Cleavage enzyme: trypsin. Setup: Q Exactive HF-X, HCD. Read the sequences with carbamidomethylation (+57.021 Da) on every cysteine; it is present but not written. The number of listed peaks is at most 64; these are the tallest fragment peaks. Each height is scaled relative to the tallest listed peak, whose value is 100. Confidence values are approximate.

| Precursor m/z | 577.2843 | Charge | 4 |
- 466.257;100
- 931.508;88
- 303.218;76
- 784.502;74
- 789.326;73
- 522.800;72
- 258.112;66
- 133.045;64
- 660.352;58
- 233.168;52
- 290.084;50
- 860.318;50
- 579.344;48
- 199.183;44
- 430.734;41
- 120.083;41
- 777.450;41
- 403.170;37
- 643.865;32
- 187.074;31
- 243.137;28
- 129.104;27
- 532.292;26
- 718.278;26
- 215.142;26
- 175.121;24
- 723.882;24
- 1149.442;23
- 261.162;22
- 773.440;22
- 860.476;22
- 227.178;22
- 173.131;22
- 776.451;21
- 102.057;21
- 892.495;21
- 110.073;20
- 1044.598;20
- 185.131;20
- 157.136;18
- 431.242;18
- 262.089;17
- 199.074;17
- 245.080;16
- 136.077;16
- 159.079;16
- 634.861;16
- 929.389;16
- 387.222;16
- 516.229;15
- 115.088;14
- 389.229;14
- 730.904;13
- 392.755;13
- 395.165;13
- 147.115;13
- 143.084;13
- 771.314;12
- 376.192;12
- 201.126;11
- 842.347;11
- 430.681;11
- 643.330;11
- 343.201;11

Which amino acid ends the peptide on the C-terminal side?
R, that is, arginine.

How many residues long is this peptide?
Number of residues: 21.

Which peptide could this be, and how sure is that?
GGTHYSDAACELIASIQNDKR [99%]

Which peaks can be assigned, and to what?
y8 2+ 466.257
y8 931.508
y2 303.218
b8 789.326
y9 2+ 522.800
int(DAA) 258.112
immonium C(cam) 133.045
y5 660.352
int(CE) 290.084
y10 2+ 579.344
int(LI-CO) 199.183
y7 2+ 430.734
int(CEL) 403.170
y11 2+ 643.865
int(DA) 187.074
int(EL) 243.137
y4 532.292
int(EL-CO) 215.142
y1 175.121
y12 2+ 723.882
b11 1149.442
y6 773.440
y7 860.476
int(LI) 227.178
int(SI-CO) 173.131
immonium E 102.057
immonium H 110.073
y9 1044.598
int(IA) 185.131
int(IA-CO) 157.136
int(CE-CO) 262.089
immonium Y 136.077
int(GT) 159.079
y11-H2O 2+ 634.861
y6 2+ 387.222
b5 516.229
int(AA-CO) 115.088
b8 2+ 395.165
int(AA) 143.084
b8-H2O 771.314
int(SI) 201.126
b9-H2O 842.347
y5-NH3 643.330

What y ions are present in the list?
y1, y2, y4, y5, y6, y7, y8, y9, y10, y11 and y12.

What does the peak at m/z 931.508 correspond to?
The peak at m/z 931.508 is assigned to y8, which represents the last 8 residues (ASIQNDKR), charge 1+.

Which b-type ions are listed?
b5, b8 and b11.

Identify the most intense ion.
For m/z 466.257, the assignment is y8 2+: the last 8 residues (ASIQNDKR), charge 2+.